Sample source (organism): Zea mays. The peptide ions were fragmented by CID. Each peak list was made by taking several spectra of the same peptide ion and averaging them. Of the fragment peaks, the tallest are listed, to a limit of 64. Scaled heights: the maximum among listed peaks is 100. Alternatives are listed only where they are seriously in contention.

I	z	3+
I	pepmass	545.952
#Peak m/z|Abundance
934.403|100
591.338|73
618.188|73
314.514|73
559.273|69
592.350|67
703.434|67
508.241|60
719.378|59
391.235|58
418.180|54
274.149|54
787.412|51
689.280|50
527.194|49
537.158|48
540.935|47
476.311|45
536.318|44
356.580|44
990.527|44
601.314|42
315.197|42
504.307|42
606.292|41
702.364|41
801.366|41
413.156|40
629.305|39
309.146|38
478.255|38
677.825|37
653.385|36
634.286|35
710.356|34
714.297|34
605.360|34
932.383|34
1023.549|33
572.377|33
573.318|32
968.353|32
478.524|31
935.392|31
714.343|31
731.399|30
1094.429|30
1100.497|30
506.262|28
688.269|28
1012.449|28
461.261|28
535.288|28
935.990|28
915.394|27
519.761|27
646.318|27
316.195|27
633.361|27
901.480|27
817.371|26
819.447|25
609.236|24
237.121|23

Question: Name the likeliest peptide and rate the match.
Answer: KYVISIDDNC(cam)LPAK
Probability: 0.99

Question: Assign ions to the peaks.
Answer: y3 (315.197), y7 (817.371), y8 (932.383), b4 (504.307), b5 (591.338), b7 (819.447), b2-H2O (274.149), a4 (476.311)

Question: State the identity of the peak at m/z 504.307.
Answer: The peak at m/z 504.307 is assigned to b4, which represents the first 4 residues (KYVI), charge 1+.